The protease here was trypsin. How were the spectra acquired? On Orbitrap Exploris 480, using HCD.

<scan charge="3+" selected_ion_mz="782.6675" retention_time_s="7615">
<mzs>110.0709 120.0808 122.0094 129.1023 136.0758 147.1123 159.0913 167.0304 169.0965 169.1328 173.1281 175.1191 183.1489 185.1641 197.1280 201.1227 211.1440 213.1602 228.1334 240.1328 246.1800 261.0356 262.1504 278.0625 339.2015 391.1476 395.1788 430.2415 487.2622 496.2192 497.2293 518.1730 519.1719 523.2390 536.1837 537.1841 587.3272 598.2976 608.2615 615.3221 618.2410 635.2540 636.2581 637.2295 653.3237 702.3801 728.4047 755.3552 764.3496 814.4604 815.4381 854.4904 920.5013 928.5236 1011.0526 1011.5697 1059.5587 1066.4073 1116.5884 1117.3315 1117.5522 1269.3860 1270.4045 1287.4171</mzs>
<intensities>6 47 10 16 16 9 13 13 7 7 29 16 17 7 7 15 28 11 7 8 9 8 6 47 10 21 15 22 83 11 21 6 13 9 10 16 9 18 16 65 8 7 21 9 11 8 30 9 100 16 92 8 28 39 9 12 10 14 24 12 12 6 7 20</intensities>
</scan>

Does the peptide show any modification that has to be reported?
Yes. Reportable: methylthio (MMTS) blocking on C1 and methylthio (MMTS) blocking on C6.

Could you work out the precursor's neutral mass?
By the relation M = (m/z − 1.00728) × 3, M is 2344.981 Da.

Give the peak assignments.
- 175.1191: y1
- 262.1504: y2
- 430.2415: y4
- 487.2622: y5
- 615.3221: y6
- 728.4047: y7
- 815.4381: y8
- 928.5236: y9
- 1059.5587: y10
- 1116.5884: y11
- 278.0625: b2
- 391.1476: b3
- 1287.4171: b11
- 598.2976: y6-NH3
- 261.0356: b2-NH3
- 1270.4045: b11-NH3
- 122.0094: a1
- 169.0965: int(PA)
- 173.1281: int(LS-CO)
- 201.1227: int(LS)

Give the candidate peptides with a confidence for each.
C[Methylthio]QLMDC[Methylthio]SEDLGMLSIQGPASR
Reliability: 99%

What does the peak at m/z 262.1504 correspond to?
The peak at m/z 262.1504 is assigned to y2, which represents the last 2 residues (SR), charge 1+.

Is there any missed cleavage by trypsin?
No missed cleavages.

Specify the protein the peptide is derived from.
Sarcosine dehydrogenase, mitochondrial (Sardh, Q64380), residues 672 to 692.